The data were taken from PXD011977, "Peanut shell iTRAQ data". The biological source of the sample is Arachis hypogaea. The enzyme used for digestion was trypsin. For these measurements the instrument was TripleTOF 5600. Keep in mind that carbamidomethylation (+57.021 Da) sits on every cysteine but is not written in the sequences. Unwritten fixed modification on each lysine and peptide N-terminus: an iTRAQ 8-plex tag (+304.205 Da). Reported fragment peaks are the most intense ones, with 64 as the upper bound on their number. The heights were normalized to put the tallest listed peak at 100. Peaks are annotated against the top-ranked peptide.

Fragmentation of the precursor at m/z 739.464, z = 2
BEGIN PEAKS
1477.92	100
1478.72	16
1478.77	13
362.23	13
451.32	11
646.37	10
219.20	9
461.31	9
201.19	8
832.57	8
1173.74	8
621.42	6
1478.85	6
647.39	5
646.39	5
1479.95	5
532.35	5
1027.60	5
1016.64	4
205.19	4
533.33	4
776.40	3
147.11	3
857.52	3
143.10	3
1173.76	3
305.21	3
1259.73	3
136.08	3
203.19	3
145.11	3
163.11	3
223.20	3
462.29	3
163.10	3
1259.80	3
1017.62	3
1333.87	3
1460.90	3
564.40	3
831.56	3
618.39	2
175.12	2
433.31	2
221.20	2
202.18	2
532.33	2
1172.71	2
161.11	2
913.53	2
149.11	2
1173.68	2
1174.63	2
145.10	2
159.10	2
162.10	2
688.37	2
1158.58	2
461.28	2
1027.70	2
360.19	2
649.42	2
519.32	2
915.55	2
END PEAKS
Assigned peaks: 451.32 is y1; 564.40 is y2; 621.42 is y3; 831.56 is y5; 1016.64 is y7; 362.23 is b1; 461.31 is b2; 532.35 is b3; 646.39 is b4; 913.53 is b7; 433.31 is a2; 618.39 is a4; 647.39 is b4 M+1; 832.57 is y5 M+1
Candidate: GVANPLGIK at M+1, 85%; alternatively none of these, 15%
Modified residues: only the fixed ones | Share of listed intensity explained: 22% | Cleavages seen: 7 of 8 | Precursor neutral mass: 1476.913 Da (M+1 peak) | Order not fixed by the main ion series: P5-L6